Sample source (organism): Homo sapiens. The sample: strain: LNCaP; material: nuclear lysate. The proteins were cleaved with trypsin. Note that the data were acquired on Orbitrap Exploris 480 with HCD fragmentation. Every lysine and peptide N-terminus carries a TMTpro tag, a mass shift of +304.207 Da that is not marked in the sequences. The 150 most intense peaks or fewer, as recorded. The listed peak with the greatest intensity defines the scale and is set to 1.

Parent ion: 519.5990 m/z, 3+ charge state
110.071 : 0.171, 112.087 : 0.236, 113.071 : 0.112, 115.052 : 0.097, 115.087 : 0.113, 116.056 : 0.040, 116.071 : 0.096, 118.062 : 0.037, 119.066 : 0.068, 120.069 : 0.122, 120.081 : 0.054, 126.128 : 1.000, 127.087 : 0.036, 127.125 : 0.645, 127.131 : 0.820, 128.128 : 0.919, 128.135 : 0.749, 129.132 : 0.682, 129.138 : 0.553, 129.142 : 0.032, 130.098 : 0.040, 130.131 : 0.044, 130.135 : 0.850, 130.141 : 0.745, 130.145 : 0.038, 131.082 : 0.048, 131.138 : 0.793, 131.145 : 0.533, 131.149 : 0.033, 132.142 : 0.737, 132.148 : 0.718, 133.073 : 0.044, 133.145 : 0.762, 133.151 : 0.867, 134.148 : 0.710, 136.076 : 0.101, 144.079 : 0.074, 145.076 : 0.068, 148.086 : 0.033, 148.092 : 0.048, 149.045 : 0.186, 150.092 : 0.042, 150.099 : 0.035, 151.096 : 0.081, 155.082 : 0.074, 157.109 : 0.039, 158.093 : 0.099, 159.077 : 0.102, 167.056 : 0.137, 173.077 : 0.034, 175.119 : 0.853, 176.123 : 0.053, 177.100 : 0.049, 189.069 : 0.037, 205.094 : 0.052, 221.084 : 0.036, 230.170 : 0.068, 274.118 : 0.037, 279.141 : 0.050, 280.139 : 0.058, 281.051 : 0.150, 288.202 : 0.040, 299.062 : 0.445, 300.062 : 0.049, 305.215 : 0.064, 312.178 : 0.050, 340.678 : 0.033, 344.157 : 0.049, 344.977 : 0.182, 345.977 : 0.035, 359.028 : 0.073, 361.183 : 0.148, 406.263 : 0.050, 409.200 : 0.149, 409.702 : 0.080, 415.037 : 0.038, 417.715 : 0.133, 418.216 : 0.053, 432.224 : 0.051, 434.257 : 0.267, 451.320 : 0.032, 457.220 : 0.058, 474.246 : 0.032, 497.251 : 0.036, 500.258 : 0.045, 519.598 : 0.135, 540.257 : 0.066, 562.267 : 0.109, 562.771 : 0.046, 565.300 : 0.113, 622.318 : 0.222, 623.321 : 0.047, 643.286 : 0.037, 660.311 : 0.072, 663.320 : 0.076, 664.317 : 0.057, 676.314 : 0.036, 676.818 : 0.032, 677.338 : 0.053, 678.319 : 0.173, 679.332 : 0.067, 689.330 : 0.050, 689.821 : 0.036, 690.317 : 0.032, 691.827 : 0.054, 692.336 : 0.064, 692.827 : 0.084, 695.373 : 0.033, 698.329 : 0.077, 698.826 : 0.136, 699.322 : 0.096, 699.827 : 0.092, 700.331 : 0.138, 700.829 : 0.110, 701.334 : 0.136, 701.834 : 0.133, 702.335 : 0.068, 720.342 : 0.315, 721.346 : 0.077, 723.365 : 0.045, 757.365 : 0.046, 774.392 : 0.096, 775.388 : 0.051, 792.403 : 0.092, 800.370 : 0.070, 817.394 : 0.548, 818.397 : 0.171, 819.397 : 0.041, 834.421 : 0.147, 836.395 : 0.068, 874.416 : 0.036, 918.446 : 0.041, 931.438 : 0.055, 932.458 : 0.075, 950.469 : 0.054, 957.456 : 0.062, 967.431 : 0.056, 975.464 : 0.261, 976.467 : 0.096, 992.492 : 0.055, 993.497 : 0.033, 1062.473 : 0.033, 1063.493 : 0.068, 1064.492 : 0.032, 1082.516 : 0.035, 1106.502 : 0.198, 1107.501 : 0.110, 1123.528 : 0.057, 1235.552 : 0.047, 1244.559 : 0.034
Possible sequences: {"EMGTPGYRGER": "near certain"}
Elemental formula: C59[13C]7H106N18[15N]2O21S; Bonds covered: 7 of 10; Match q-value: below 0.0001
Annotated peaks:
y1: 175.119
y3: 361.183
y5^2: 340.678
y7: 834.421
y7^2: 417.715
y9: 992.492
y10: 1123.528
y10^2: 562.267
b1: 434.257
b2: 565.300
b3: 622.318
b4: 723.365
y1-H2O: 157.109
y1-NH3: 158.093
y3-NH3: 344.157
y4-NH3: 500.258
y5-NH3: 663.320
y6-NH3: 720.342
y7-NH3: 817.394
y7-NH3^2: 409.200
y8-NH3: 918.446
y9-NH3: 975.464
y10-NH3: 1106.502
a1: 406.263
a4: 695.373
prec^3: 519.598
int(PG-CO): 127.087
int(GT-CO): 131.082
int(PG): 155.082
int(GT): 159.077
int(MG): 189.069
int(PGYR): 474.246
int(PGYRGE): 660.311
imm. R-NH3: 112.087
imm. Y: 136.076
cleaved tag: 305.215
reporter ion: 126.128
reporter ion: 127.125
reporter ion: 127.131
reporter ion: 128.128
reporter ion: 128.135
reporter ion: 129.132
reporter ion: 129.138
reporter ion: 129.142
reporter ion: 130.131
reporter ion: 130.135
reporter ion: 130.141
reporter ion: 130.145
reporter ion: 131.138
reporter ion: 131.145
reporter ion: 131.149
reporter ion: 132.142
reporter ion: 132.148
reporter ion: 133.145
reporter ion: 133.151
reporter ion: 134.148
y1+i: 176.123
y7-NH3^2+i: 409.702
y7^2+i: 418.216
y10^2+i: 562.771
b3+i: 623.321
y6-NH3+i: 721.346
y7-NH3+i: 818.397
y7-NH3+2i: 819.397
y9-NH3+i: 976.467
y9+i: 993.497
y10-NH3+i: 1107.501